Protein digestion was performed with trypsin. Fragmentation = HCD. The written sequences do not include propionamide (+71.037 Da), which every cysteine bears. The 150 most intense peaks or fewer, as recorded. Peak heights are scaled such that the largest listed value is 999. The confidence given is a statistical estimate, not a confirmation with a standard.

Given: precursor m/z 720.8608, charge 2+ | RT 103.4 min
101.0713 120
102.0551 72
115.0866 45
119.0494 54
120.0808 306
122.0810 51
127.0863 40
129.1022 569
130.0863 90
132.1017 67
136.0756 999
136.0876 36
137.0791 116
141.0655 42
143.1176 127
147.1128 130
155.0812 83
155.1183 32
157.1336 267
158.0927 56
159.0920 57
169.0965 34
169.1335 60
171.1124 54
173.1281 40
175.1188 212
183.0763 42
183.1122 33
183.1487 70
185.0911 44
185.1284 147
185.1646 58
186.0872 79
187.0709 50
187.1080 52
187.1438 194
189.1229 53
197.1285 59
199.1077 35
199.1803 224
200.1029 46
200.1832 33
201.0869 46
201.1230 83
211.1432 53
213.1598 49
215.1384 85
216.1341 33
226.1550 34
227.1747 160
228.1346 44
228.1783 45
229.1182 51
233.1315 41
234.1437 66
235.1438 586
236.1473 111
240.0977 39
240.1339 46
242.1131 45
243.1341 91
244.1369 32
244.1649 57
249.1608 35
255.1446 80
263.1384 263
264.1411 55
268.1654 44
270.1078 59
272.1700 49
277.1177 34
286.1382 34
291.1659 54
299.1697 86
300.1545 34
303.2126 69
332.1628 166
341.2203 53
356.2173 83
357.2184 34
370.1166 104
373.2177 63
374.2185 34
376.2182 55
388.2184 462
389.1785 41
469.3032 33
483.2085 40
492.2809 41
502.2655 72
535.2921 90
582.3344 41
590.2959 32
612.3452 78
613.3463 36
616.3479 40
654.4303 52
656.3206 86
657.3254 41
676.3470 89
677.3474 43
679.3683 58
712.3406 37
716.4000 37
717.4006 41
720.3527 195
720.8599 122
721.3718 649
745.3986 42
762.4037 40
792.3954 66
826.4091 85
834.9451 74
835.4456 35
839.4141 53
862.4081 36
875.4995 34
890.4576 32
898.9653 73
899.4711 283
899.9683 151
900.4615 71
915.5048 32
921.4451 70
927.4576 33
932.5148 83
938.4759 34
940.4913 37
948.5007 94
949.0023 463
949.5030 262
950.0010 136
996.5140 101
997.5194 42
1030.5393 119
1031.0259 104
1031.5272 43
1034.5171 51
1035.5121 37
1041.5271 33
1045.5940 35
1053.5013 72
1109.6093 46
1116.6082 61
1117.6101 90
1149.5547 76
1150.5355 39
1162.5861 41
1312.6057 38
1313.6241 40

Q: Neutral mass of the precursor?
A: The value is 1439.707 Da, the product of (m/z − 1.00728) and 2.

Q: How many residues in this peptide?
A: Residues: 12.

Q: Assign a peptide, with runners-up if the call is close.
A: KYDLEAWFPGSK
Confidence: 0.99
Runners-up: none close

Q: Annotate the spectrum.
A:
m/z 102.06: E immonium
m/z 120.08: F immonium
m/z 129.10: y1-H2O
m/z 130.09: y1-NH3
m/z 136.08: Y immonium
m/z 137.08: Y immonium+i
m/z 147.11: y1
m/z 159.09: W immonium
m/z 216.13: y2-H2O
m/z 234.14: y2
m/z 242.11: PGS internal
m/z 291.17: y3
m/z 388.22: y4
m/z 389.18: b3-H2O
m/z 502.27: b4-H2O
m/z 535.29: y5
m/z 712.34: p-NH3²⁺
m/z 720.86: p²⁺
m/z 792.40: y7
m/z 921.45: y8
m/z 1053.50: b8
m/z 1149.55: y10

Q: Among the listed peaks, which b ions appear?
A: b8.

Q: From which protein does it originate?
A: serine--tRNA ligase (PANT1444_LOCUS15412, A0A7S0F1D6, Phaeocystis antarctica), residues 341 to 352.

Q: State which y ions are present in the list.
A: y1, y2, y3, y4, y5, y7, y8 and y10.